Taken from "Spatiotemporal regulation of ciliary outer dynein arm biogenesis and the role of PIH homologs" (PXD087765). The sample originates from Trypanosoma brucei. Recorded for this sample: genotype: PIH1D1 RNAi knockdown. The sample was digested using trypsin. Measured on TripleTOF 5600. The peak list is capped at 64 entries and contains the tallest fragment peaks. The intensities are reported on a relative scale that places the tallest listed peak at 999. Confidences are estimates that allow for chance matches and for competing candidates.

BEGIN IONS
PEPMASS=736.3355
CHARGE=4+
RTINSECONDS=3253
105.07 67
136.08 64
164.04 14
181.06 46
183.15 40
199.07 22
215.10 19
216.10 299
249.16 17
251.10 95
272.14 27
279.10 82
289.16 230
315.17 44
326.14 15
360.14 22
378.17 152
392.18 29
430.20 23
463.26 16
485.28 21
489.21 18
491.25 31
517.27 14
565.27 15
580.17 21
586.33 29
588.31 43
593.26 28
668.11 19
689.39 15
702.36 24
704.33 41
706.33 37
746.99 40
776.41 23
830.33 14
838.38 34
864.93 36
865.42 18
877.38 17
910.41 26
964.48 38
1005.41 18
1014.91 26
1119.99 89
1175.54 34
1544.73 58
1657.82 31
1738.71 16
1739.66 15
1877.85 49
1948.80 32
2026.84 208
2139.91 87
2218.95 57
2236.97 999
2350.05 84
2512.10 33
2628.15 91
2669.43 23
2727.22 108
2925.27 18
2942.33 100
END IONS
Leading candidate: SQVDYLPIC[+45.9877]C[+45.9877]ALHGDRDYVNALDNR - high, 99%
PTMs: methylthio (MMTS) blocking on C9 and methylthio (MMTS) blocking on C10
Formula: C123H192N36O40S4
Monoisotopic mass: 2941.2979 Da
Precursor mass error: +5.1 ppm
Explained intensity: 83%
Cleavages seen: 17 of 24
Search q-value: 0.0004
Measured neutral mass: 2941.313 Da
What each peak is: imm. Y at 136.08, b(2)-NH3 at 199.07, VD internal at 215.10, b(2) at 216.10, DY-CO internal at 251.10, y(2)-NH3 at 272.14, DY internal at 279.10, y(2) at 289.16, b(3) at 315.17, PIC[+45.9877] internal at 360.14, VDY internal at 378.17, DYL internal at 392.18, b(4) at 430.20, VDYL internal at 491.25, y(4) at 517.27, a(5) at 565.27, PIC[+45.9877]C[+45.9877]A internal at 580.17, y(5) at 588.31, b(5) at 593.26, y(6) at 702.36, y(12)++ at 704.33, b(6) at 706.33, y(21)+++ at 838.38, y(15)++ at 864.93, y(15)++ M+1 at 865.42, y(8) at 964.48, y(17)-NH3++ at 1005.41, y(20)++ at 1175.54, y(13) at 1544.73, y(14) at 1657.82, y(16) at 1877.85, y(17) at 2026.84, y(18) at 2139.91, y(19)-H2O at 2218.95, y(19) at 2236.97, y(20) at 2350.05, y(22) at 2628.15, y(23) at 2727.22, parent at 2942.33